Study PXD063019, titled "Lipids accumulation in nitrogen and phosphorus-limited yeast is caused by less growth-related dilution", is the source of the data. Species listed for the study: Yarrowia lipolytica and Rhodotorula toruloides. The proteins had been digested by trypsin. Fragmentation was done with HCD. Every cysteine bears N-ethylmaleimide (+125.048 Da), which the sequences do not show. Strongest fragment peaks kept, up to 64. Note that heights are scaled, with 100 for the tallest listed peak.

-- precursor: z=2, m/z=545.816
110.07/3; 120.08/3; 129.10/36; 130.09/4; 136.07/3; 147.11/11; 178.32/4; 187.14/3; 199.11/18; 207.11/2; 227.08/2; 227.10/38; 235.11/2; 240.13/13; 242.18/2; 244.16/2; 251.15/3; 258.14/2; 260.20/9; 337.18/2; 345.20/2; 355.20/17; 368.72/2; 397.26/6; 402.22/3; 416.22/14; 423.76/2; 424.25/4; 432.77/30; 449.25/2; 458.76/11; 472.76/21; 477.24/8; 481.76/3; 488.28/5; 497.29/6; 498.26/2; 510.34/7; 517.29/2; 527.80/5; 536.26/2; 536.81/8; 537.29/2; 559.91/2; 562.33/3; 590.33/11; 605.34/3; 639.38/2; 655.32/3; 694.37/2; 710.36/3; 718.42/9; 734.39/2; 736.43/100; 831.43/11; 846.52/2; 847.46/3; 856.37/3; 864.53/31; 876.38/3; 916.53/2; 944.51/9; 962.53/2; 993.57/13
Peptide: PEKPELHIK
Match confidence: 0.80
Other candidates: PEKPEIHIK 0.20
Mass alone cannot separate the I and L versions.
Neutral mass: 1089.617 Da
What each peak is for the first candidate:
mz,ion
110.07,immonium H
129.10,y1-H2O
130.09,y1-NH3
147.11,y1
199.11,a2
227.10,b2
240.13,internal EK-H2O
242.18,y2-H2O
251.15,internal LH
258.14,internal EK
260.20,y2
337.18,b3-H2O
355.20,b3
368.72,y6^2
397.26,y3
416.22,b7^2
423.76,y7-H2O^2
424.25,y7-NH3^2
432.77,y7^2
472.76,b8^2
477.24,internal PELH
488.28,y8-H2O^2
497.29,y8^2
510.34,y4
536.81,prec-H2O^2
590.33,internal PELHI
639.38,y5
694.37,b6
718.42,y6-H2O
736.43,y6
831.43,b7
846.52,y7-H2O
864.53,y7
916.53,a8
944.51,b8
993.57,y8